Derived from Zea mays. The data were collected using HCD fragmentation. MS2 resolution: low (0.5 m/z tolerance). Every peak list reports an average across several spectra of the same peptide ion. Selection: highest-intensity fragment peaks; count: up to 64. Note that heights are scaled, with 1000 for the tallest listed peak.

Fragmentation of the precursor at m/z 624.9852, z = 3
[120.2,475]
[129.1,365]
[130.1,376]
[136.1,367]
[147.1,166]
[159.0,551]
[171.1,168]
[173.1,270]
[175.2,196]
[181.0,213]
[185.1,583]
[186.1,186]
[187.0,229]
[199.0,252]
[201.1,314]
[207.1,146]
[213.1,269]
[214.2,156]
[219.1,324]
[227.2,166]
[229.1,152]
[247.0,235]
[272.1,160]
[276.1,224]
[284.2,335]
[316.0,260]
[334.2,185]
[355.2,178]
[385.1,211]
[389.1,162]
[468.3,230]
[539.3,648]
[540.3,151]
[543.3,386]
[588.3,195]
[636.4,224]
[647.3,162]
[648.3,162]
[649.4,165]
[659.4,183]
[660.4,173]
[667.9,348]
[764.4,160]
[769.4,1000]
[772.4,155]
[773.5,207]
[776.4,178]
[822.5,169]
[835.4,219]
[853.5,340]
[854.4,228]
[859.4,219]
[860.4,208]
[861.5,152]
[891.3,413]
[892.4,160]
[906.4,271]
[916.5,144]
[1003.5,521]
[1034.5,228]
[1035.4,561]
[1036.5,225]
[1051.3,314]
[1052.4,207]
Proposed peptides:
- KLILAPWC[Carbamidomethyl]DEEEIEK (0.99)
Modified residues: carbamidomethylation on C8
Monoisotopic mass: 1871.9339 Da
Intensity explained: 28%
Stretches of unproven order: K1-I3
Peak identities:
m/z 147.1: y1
m/z 276.1: y2
m/z 389.1: y3
m/z 647.3: y5
m/z 776.4: y6
m/z 891.3: y7
m/z 1051.3: y8
m/z 667.9: y10(2+)
m/z 355.2: b3
m/z 468.3: b4
m/z 539.3: b5
m/z 636.4: b6
m/z 822.5: b7
m/z 129.1: y1-H2O
m/z 159.0: Imm-W
m/z 540.3: b5 isotope
m/z 892.4: y7 isotope
m/z 1052.4: y8 isotope